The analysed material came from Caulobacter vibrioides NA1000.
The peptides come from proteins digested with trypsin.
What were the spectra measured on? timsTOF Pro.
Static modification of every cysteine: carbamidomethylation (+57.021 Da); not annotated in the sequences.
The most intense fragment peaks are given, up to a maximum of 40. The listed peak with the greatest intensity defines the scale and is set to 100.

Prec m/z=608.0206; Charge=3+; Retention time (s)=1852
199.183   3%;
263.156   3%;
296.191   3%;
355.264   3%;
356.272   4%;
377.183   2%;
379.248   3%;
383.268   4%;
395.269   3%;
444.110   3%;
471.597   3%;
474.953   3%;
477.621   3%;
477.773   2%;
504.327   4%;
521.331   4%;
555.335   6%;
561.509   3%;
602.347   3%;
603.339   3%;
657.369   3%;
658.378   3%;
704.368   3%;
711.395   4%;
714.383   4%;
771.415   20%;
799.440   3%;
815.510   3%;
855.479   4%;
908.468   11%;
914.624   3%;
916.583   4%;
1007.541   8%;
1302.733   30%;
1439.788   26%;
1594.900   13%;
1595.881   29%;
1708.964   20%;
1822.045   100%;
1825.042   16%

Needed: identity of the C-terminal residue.
R, that is, arginine.

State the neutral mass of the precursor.
Take the m/z, subtract 1.00728, multiply what remains by 3, and you get 1821.040 Da.

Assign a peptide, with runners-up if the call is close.
LLGVHPVVVHGGGPQISR (near certain)

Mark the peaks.
mz,ion
1822.045,precursor
1302.733,y13
1595.881,y16
1439.788,y14
771.415,y8
1708.964,y17
908.468,y9
1007.541,y10
714.383,y7
383.268,b4
711.395,y14-H2O 2+
602.347,precursor-NH3 3+
657.369,y6
603.339,y12 2+
199.183,a2
815.510,b8

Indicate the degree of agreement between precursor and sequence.
The deviation from the calculated m/z of 608.0197 is +1.4 ppm.

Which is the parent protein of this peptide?
Acetylglutamate kinase (argB, B8GYF5), residues 58 to 75.